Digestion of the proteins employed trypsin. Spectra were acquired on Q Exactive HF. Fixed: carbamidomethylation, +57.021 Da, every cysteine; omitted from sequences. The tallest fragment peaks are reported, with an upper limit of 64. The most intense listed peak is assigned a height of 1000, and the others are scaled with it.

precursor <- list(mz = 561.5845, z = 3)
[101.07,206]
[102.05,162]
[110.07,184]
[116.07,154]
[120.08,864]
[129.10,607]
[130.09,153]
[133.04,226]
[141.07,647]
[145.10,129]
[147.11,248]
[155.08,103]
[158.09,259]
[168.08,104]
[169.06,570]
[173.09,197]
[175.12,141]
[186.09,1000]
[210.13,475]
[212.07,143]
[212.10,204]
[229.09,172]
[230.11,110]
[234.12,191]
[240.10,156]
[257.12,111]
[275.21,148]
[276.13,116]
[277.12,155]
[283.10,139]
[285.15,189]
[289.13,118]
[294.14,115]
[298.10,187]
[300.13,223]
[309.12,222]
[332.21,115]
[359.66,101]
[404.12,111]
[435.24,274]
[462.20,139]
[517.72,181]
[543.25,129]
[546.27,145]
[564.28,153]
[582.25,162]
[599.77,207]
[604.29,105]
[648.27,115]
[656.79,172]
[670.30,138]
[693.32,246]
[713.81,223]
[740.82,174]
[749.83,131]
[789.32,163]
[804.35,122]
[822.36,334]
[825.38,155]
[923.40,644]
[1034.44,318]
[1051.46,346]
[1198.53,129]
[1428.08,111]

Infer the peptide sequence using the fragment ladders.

Precursor m/z = 561.5845, charge = 3+, neutral mass = 1681.732 Da.

y ions read from the C-terminal end; the starting point is water plus a proton (19.018):
y1 147.11: +128.09 = K
y2 275.21: +128.10 = K
y3 435.24: +160.03 = C(+57.02)
y4 564.28: +129.04 = E
y5 693.32: +129.04 = E
y6 822.36: +129.04 = E
y7 923.40: +101.04 = T
y8 1051.46: +128.06 = Q
y9 1198.53: +147.07 = F
End of the y ladder to MH+: 484.21 = a gap of unknown composition

Start at 1.007 (a proton) and follow the b series from the N-terminus:
b2 186.09: +185.08 = a gap, perhaps A + N, or G + Q
b3 257.12: +71.03 = A

Given the precursor mass, the b ion at 257.12 and the y ion at 1198.53 break bonds that are 228.10 apart: a gap, perhaps D + L/I, or E + V, or M + P, or N + N

The steps fix <gap 185.08>A<gap 228.10>FQTEEECKK, where a mass stands for residues that they leave open.

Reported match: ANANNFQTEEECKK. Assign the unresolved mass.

The gap of 185.08 is AN, calculated 185.080.
The gap of 228.10 is NN, calculated 228.086.
Whole peptide: calculated 1681.737 Da, measured 1681.732.

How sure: confident
Assigned peaks: 101.07 -> immonium Q | 102.05 -> immonium E | 120.08 -> immonium F | 129.10 -> y1-H2O+ | 130.09 -> y1-NH3+ | 133.04 -> immonium C(cam) | 147.11 -> y1+ | 158.09 -> a2+ | 168.08 -> b2-H2O+ | 169.06 -> b2-NH3+ | 186.09 -> b2+ | 212.10 -> int QT-H2O | 229.09 -> int NN | 230.11 -> int QT | 240.10 -> b3-NH3+ | 257.12 -> b3+ | 275.21 -> y2+ | 276.13 -> int FQ | 289.13 -> int CK | 300.13 -> int NAN | 435.24 -> y3+ | 462.20 -> y7++ | 517.72 -> y8-NH3++ | 546.27 -> y4-H2O+ | 564.28 -> y4+ | 599.77 -> y9++ | 648.27 -> y10-NH3++ | 656.79 -> y10++ | 693.32 -> y5+ | 713.81 -> y11++ | 740.82 -> y12-NH3++ | 804.35 -> y6-H2O+ | 822.36 -> y6+ | 923.40 -> y7+ | 1034.44 -> y8-NH3+ | 1051.46 -> y8+ | 1198.53 -> y9+